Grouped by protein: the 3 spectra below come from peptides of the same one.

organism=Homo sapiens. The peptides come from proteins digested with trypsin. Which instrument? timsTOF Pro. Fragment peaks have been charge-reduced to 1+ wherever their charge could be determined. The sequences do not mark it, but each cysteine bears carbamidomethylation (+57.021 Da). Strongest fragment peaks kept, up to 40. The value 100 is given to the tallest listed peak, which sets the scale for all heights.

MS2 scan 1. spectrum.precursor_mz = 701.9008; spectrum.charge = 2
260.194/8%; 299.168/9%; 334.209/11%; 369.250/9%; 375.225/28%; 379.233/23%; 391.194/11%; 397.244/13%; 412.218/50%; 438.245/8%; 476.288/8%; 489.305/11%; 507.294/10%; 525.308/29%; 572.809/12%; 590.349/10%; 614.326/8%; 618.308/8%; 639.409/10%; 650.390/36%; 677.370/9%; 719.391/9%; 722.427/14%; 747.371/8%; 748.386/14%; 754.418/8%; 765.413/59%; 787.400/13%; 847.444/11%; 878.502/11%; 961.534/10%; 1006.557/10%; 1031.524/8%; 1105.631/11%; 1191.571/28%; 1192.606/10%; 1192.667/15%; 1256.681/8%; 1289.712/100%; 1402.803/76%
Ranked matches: {"IPSVQIN[Deamidated]FKDLK": "99%"}
Explained peaks: y2 = 260.194; a4 = 369.250; y3 = 375.225; b4-H2O = 379.233; b4 = 397.244; int PSVQ = 412.218; b5-H2O = 507.294; b5 = 525.308; y5 = 650.390; y6-NH3 = 748.386; y6 = 765.413; y7 = 878.502; y8 = 1006.557; y9 = 1105.631; y10 = 1192.667; b11 = 1256.681; y11 = 1289.712; precursor = 1402.803

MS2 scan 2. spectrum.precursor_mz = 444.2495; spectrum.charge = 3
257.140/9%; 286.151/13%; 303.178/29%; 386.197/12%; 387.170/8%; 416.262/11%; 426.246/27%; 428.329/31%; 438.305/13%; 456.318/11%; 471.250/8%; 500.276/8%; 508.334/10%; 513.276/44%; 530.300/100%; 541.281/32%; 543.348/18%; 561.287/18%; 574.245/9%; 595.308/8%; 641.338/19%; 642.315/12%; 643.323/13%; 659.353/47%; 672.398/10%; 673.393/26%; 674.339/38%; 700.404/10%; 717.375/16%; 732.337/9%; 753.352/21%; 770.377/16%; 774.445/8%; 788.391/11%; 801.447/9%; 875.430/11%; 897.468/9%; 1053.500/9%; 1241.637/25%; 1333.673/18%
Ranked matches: {"KLTISEQ[Deamidated]NIQR": "98%"}
Explained peaks: y4-NH3++ = 257.140; y2-NH3 = 286.151; y2 = 303.178; y3 = 416.262; b4-H2O = 438.305; b4 = 456.318; y4-NH3 = 513.276; y4 = 530.300; b5 = 543.348; y5-NH3 = 642.315; y5 = 659.353; b6 = 672.398; y6-H2O = 770.377; y6 = 788.391; b7 = 801.447; y7 = 875.430; b8-H2O = 897.468

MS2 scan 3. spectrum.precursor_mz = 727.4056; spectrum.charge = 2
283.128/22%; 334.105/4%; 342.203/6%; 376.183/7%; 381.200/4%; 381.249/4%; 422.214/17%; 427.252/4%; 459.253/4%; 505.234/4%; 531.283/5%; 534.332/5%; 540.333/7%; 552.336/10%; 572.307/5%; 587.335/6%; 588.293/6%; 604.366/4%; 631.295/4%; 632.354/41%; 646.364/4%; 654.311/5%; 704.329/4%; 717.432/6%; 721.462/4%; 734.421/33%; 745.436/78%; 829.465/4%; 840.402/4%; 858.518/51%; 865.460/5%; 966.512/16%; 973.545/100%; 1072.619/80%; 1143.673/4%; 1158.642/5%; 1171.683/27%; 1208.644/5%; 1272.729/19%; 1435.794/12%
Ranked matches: {"VHANPLLIDVVTY": "99%"}
Explained peaks: y2 = 283.128; int LID = 342.203; b4 = 422.214; int IDVV = 427.252; int PLLID = 552.336; b6 = 632.354; b7 = 745.436; b8 = 858.518; b9 = 973.545; b10 = 1072.619; b11 = 1171.683; b12 = 1272.729

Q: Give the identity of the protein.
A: Apolipoprotein B-100 (APOB, P04114).